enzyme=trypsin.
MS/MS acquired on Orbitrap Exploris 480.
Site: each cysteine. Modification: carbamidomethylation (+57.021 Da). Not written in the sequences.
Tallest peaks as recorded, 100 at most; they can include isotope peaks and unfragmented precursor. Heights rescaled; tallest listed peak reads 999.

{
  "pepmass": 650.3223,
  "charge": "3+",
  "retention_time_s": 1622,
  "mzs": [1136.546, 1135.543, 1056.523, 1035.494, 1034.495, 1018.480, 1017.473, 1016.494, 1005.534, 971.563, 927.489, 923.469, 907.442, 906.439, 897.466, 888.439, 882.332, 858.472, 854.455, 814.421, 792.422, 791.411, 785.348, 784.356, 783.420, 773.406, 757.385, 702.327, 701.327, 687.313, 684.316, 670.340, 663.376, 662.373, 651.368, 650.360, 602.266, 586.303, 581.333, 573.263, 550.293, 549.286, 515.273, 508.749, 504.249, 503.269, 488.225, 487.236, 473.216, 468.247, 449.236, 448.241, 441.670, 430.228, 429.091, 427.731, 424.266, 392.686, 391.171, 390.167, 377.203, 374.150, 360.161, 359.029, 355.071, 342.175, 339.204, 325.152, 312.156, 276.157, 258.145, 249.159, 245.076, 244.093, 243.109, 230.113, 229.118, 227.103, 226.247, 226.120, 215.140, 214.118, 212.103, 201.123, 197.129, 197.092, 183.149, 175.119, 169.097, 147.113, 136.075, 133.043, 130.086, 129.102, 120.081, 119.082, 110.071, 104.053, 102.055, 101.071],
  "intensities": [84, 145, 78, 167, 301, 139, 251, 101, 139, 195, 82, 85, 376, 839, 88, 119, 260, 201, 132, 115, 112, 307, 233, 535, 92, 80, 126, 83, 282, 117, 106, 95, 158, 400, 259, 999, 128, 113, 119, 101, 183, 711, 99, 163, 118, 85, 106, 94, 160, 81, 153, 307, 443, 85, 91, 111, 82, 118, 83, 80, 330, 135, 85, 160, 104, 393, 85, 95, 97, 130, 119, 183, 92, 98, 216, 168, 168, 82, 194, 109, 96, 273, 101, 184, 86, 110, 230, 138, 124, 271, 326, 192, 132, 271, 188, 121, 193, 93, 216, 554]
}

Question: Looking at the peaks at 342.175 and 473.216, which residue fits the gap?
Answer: Measured gap 131.041 versus residue mass 131.040: a match to methionine (M).

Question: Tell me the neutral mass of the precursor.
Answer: 1947.945 Da = 3 × (m/z − 1.00728).

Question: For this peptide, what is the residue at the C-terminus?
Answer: Lysine, i.e. K.

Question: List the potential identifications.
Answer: VNQMLDLTQDEITATEK
How sure: 99%

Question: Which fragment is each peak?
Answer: 147.113 y1 +K, 276.157 y2 +E, 377.203 y3 +T, 448.241 y4 +A, 549.286 y5 +T, 662.373 y6 +I, 791.411 y7 +E, 906.439 y8 +D, 1034.495 y9 +Q, 1135.543 y10 +T, 214.118 b2 +VN, 342.175 b3 +Q, 473.216 b4 +M, 586.303 b5 +L, 701.327 b6 +D, 814.421 b7 +L, 129.102 y1-H2O, 130.086 y1-NH3, 258.145 y2-H2O, 430.228 y4-H2O, 773.406 y7-H2O, 888.439 y8-H2O, 1016.494 y9-H2O, 1017.473 y9-NH3, 508.749 y9-H2O++, 197.092 b2-NH3, 325.152 b3-NH3, 360.161 int. MLD, 374.150 int. NQM, 487.236 int. NQML, 101.071 Q immonium, 102.055 E immonium, 104.053 M immonium, 550.293 y5 iso1, 663.376 y6 iso1, 702.327 b6 iso1, 907.442 y8 iso1, 1018.480 y9-NH3 iso1, 1035.494 y9 iso1, 1136.546 y10 iso1

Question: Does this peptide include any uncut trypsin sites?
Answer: No missed sites.

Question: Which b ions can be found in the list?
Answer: b2, b3, b4, b5, b6 and b7.

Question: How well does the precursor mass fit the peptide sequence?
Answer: The m/z calculates to 650.3226, so the error is -0.4 ppm.

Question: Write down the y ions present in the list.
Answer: y1, y2, y3, y4, y5, y6, y7, y8, y9 and y10.